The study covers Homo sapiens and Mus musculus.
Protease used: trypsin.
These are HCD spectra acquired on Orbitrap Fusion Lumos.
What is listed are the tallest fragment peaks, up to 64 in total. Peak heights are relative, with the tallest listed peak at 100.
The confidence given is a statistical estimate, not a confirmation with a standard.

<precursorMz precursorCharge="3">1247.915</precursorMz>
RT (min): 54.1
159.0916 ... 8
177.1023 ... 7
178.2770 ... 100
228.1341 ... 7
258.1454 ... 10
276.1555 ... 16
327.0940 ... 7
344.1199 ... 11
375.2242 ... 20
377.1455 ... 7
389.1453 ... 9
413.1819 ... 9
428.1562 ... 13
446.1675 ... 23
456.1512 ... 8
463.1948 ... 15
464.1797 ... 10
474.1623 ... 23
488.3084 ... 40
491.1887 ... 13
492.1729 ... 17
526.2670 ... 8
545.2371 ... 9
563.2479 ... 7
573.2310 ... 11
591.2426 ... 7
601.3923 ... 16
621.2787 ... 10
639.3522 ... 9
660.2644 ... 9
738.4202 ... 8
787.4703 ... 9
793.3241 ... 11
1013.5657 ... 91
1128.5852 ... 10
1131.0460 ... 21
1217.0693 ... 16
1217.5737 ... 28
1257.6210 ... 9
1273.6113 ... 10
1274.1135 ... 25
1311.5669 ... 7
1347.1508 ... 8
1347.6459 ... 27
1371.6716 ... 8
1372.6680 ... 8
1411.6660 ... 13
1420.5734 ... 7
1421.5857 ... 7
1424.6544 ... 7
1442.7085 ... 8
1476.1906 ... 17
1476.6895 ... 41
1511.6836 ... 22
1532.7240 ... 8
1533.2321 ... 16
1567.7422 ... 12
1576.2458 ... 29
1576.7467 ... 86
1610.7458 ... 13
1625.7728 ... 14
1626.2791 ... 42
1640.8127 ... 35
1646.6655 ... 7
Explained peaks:
* 159.0916 = imm(W)
* 258.1454 = y2-H2O
* 276.1555 = y2
* 327.0940 = b4-H2O
* 375.2242 = y3
* 377.1455 = internal-GDGF
* 413.1819 = internal-PEW
* 464.1797 = a5
* 474.1623 = b5-H2O
* 488.3084 = y4
* 492.1729 = b5
* 526.2670 = internal-PEWI
* 563.2479 = a6
* 573.2310 = b6-H2O
* 591.2426 = b6
* 601.3923 = y5
* 621.2787 = internal-DYRW
* 639.3522 = internal-PEWIL
* 660.2644 = b7-H2O
* 738.4202 = internal-PEWILV
* 787.4703 = y6
* 1013.5657 = y8
* 1128.5852 = y9
* 1131.0460 = y18++
* 1217.0693 = y20++
* 1217.5737 = y20++ isotope
* 1257.6210 = y10
* 1273.6113 = y21++
* 1274.1135 = y21++ isotope
* 1347.1508 = y22++
* 1371.6716 = y11
* 1372.6680 = y11 isotope
* 1411.6660 = y23++
* 1442.7085 = y12
* 1476.1906 = y24++
* 1476.6895 = y24++ isotope
* 1532.7240 = y25++
* 1533.2321 = y25++ isotope
* 1567.7422 = y26-NH3++
* 1576.2458 = y26++
* 1576.7467 = y26++ isotope
* 1625.7728 = y27++
* 1626.2791 = y27++ isotope
* 1640.8127 = y14
Candidate: N[+0.9840]GDGFVSLEEFLGDYRWDPTANEDPEWILVEK (low, 55%); or NGDGFVSLEEFLGDYRWDPTANEDPEWILVEK with an M+1 precursor (very low, 10%)
Deamidation and a 13C precursor both add about 1 Da.
Observed mass: 3740.723 Da